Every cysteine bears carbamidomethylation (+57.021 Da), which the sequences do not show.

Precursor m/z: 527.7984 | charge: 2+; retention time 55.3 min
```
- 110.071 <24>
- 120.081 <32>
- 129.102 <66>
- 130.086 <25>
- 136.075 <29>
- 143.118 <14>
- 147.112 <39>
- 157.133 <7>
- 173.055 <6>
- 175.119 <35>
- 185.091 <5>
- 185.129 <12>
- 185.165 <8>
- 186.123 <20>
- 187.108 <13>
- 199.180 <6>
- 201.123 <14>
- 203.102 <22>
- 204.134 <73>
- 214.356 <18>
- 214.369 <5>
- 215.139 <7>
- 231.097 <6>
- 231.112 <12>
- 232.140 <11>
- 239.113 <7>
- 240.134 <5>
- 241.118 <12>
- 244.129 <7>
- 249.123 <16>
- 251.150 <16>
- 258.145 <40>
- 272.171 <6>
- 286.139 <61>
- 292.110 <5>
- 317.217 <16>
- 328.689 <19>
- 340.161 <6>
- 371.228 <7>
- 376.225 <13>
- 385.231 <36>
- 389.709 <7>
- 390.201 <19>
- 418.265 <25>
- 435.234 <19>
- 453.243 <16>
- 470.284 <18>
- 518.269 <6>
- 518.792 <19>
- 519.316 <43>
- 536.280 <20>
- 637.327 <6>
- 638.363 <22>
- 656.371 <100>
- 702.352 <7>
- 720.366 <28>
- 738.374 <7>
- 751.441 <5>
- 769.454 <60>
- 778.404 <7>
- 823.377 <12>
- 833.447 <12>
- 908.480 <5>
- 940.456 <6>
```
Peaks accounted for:
147.112 → y1
204.134 → y2
317.217 → y3
418.265 → y4
519.316 → y5
656.371 → y6
328.689 → y6 2+
769.454 → y7
385.231 → y7 2+
470.284 → y9 2+
173.055 → b2
286.139 → b3
536.280 → b5
637.327 → b6
738.374 → b7
908.480 → b9
129.102 → y1-H2O
130.086 → y1-NH3
186.123 → y2-H2O
187.108 → y2-NH3
638.363 → y6-H2O
751.441 → y7-H2O
376.225 → y7-H2O 2+
518.269 → b5-H2O
720.366 → b7-H2O
833.447 → b8-H2O
258.145 → a3
518.792 → precursor-H2O 2+
185.091 → internal TT-H2O
203.102 → internal TT
215.139 → internal TI
239.113 → internal HT
251.150 → internal IH
340.161 → internal HTT
453.243 → internal IHTT
110.071 → imm H
Putative peptide: N(deam)GIIHTTIGK [0.99]
Calculated mass: 1053.5819 Da
Mass error: +0.4 ppm
Explained intensity: 73%
Bond coverage: 9 of 9
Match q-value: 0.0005
Observed mass: 1053.582 Da
Residues the ladder does not order: none

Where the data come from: The peptides come from proteins digested with trypsin. For these measurements the instrument was Q Exactive HF.